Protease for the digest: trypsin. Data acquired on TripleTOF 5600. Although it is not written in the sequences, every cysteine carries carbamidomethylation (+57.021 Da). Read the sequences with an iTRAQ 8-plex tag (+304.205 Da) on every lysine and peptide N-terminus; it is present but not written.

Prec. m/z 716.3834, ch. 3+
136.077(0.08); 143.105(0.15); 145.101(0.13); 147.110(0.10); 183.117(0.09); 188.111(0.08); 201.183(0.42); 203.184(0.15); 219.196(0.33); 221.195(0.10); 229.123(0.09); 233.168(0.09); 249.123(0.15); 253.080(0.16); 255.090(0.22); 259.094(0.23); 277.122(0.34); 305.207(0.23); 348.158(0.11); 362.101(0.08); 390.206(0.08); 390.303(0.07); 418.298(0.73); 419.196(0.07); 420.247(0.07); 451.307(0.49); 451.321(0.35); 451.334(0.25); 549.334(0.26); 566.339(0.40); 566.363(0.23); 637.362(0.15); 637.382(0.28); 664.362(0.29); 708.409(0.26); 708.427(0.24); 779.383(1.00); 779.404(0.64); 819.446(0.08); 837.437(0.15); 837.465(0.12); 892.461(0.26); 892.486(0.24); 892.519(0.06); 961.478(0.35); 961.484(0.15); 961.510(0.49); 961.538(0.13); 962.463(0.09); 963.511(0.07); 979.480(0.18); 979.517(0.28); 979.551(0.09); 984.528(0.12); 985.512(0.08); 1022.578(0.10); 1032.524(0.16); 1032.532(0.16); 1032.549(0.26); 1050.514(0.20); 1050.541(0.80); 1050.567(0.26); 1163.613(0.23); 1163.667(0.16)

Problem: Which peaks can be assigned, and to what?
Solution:
- b4, 779.383
- b7, 1050.541
- b1, 418.298
- y2, 566.339
- y1, 451.321
- b3, 664.362
- b6, 979.517
- y3, 637.382
- b2, 549.334
- y4, 708.427
- b5, 892.486
- b8, 1163.613
- b7-H2O, 1032.532
- b6-H2O, 961.484
- y6, 984.528
- y5, 837.465
- internal FEA, 348.158
- y5-H2O, 819.446
- internal MDD, 362.101
- a1, 390.303

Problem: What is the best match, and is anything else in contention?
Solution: IMDDISAIFEAADK, firm